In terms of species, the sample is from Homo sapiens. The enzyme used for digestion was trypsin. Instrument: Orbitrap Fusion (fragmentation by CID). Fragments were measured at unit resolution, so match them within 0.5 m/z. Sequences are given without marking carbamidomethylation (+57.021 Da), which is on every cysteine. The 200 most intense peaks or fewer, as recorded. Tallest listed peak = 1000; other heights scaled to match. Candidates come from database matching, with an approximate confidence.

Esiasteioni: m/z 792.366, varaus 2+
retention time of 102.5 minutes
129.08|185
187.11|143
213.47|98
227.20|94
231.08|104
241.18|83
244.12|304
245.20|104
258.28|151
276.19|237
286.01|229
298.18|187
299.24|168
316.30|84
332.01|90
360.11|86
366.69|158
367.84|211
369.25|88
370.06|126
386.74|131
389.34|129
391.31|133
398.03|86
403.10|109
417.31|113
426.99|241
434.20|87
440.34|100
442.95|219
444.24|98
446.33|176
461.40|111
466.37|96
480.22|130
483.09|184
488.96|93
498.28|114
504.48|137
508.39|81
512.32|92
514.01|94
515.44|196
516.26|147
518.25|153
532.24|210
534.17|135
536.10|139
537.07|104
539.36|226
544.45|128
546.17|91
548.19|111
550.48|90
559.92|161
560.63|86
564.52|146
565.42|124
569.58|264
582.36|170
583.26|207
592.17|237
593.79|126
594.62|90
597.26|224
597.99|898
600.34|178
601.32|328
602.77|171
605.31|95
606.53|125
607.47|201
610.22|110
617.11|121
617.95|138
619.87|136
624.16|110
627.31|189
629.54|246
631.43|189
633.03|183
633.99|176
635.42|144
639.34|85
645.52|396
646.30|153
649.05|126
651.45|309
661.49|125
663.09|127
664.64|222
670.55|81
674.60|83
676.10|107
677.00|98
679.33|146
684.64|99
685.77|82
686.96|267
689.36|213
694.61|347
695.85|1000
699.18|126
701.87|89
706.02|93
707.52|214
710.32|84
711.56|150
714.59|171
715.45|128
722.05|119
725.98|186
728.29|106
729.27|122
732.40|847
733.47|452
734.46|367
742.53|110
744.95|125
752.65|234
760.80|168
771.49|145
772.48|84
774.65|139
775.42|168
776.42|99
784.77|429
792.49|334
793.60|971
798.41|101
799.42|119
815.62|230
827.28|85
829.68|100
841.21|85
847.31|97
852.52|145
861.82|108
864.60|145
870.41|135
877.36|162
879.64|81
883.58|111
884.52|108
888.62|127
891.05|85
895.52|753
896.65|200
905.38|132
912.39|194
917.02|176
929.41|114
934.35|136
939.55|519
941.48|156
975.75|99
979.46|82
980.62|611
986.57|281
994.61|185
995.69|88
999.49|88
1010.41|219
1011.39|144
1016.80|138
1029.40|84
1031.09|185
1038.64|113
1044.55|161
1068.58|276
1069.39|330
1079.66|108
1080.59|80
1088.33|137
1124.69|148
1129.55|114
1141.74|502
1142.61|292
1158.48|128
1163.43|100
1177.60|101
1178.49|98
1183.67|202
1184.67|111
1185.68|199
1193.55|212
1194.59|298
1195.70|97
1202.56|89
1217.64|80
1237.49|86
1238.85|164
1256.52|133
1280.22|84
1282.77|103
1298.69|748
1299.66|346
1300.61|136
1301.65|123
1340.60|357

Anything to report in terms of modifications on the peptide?
No, none to report.

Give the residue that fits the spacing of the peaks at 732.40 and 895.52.
Subtraction gives 163.12, which matches the residue mass of tyrosine (Y) (163.06).

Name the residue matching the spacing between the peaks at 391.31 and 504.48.
The residue matching the gap of 113.17 is leucine or isoleucine (L/I), residue mass 113.08.

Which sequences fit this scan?
DGIDDESYGQIFKP, probability 99%

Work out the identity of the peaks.
244.12: y2
258.28: a3
391.31: y3
498.28: b5-H2O
504.48: y4
516.26: b5
627.31: b6-H2O
732.40: b7
733.47: b7 13C
852.52: y7
877.36: b8-H2O
895.52: b8
896.65: b8 13C
939.55: y8
1068.58: y9
1183.67: y10
1184.67: y10 13C
1193.55: b11
1298.69: y11
1299.66: y11 13C
1340.60: b12

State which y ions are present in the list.
y2, y3, y4, y7, y8, y9, y10 and y11.